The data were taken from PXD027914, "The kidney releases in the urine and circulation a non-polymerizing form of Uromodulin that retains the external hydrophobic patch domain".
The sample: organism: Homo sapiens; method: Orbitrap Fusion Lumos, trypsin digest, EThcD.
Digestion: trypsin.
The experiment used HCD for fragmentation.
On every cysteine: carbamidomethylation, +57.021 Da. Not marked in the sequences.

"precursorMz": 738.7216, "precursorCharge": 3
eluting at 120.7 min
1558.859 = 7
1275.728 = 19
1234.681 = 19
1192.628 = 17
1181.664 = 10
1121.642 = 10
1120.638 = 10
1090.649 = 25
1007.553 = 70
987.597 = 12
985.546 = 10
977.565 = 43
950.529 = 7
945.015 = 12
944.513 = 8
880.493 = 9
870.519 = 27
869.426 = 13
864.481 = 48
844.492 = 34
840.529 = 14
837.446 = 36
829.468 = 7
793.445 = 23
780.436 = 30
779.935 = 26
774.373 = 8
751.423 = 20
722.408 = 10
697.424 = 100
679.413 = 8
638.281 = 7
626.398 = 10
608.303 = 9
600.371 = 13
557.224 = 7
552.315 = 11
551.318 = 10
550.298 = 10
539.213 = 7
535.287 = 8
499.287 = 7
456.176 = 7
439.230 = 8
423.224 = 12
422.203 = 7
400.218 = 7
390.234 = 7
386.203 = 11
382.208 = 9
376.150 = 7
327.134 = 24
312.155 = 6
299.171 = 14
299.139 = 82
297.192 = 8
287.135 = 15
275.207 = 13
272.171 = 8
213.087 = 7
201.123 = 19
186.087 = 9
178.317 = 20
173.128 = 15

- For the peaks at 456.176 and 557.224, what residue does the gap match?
  For a gap of 101.048, the match is threonine (T), with residue mass 101.048.

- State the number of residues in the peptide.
  A total of 19 residues.

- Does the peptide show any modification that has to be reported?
  No, none to report.

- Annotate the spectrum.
  275.207 -> y2 | 390.234 -> y3 | 600.371 -> y5 | 697.424 -> y6 | 844.492 -> y7 | 1007.553 -> y8 | 1120.638 -> y9 | 1234.681 -> y10 | 751.423 -> y13^2 | 1558.859 -> y14 | 779.935 -> y14^2 | 829.468 -> y15^2 | 944.513 -> y17^2 | 327.134 -> b2 | 456.176 -> b3 | 557.224 -> b4 | 679.413 -> y6-H2O | 552.315 -> y9-NH3^2 | 539.213 -> b4-H2O | 638.281 -> b5-H2O | 299.139 -> a2 | 382.208 -> internal-PGLN | 423.224 -> internal-PPID | 551.318 -> internal-PPIDK | 780.436 -> y14^2 iso1 | 945.015 -> y17^2 iso1 | 1121.642 -> y9 iso1

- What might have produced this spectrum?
  YYETVGPGLNIYFPPIDKK
Certainty: confident
Other possibilities: n/a
Probable co-eluting peptide: VTGQLLAAYALLDK, 2+, precursor 738.43. Ions: 201.123 -> b2 | 386.203 -> b4 | 499.287 -> b5 | 722.408 -> y6 | 793.445 -> y7 | 864.481 -> y8 | 977.565 -> y9 | 1090.649 -> y10 | 1275.728 -> y12